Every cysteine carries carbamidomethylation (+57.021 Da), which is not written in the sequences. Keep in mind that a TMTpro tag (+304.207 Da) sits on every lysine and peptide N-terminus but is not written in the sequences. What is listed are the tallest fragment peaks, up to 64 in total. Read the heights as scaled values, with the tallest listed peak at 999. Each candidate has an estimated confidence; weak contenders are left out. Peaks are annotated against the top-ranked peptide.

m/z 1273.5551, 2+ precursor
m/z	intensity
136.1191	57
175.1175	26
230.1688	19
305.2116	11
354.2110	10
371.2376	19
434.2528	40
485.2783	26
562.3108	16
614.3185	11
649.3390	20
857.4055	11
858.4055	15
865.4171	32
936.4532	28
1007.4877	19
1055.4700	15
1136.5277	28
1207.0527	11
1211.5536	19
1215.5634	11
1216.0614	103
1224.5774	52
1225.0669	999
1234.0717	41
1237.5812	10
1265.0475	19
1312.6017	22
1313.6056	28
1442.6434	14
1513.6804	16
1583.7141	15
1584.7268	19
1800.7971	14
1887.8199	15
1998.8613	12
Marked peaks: y1 +R at 175.1175, y3 +PV at 371.2376, y4 +N at 485.2783, y5 +E at 614.3185, y7 +NE at 857.4055, b1 +E at 434.2528, b2 +Q at 562.3108, b3 +S at 649.3390, b5 +SE at 865.4171, b6 +A at 936.4532, b7 +A at 1007.4877, b8 +E at 1136.5277, b9 +T at 1237.5812, y3-NH3 at 354.2110, y9-H3PO4 at 1055.4700, y11-H3PO4 at 1211.5536, y12-H3PO4 at 1312.6017, y15-H3PO4 at 1583.7141, p-H3PO4++ at 1224.5774, p-NH3++ at 1265.0475, cleaved tag at 305.2116, y12-H3PO4 isotope at 1313.6056, y15-H3PO4 isotope at 1584.7268
Interpretation: EQSSEAAETGVS(ph)ENEENPVR, 99%
Elemental formula: C93[13C]7H162N27[15N]2O46P
Calculated monoisotopic mass: 2545.1142 Da
Share of listed intensity explained: 27%
Bonds covered: 13 of 19
Measured neutral mass: 2545.096 Da
Stretches of unproven order: S4-E5, G10-E13, N14-E15, P18-V19

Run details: Organisms in this study: Homo sapiens and Bos taurus. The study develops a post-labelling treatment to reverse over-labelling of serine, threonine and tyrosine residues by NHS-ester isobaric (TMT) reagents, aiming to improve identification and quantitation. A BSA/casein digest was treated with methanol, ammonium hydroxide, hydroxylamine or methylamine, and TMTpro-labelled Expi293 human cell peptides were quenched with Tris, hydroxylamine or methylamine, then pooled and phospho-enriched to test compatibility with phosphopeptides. Conditions of this sample: strain: Expi293; material: cell line tryptic peptides; treatment: pooled quench conditions; extract: phosphopeptide enriched (Zr IMAC); pooled channels: Tris, hydroxylamine, methylamine quench. Proteins were subjected to digestion with trypsin. Spectra from Orbitrap Ascend, fragmentation method HCD.